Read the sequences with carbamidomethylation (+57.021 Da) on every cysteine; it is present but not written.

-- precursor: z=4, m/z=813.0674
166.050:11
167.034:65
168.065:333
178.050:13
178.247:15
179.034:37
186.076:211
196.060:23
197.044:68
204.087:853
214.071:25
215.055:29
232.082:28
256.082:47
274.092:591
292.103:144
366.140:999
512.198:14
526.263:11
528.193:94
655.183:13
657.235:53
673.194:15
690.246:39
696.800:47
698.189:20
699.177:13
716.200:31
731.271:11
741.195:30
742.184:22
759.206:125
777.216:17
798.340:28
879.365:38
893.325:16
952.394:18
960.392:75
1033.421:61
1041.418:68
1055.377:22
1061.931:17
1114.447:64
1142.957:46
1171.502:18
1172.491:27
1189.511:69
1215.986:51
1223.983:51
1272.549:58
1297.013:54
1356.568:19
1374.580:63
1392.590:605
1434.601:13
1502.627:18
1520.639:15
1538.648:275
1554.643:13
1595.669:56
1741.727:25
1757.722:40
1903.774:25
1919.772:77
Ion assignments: nothing assigned
Shortlist: unknown
Measured neutral mass: 3248.240 Da

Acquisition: The sample was obtained from Homo sapiens. Digestion enzyme: trypsin. Measured on Orbitrap Fusion Lumos (HCD).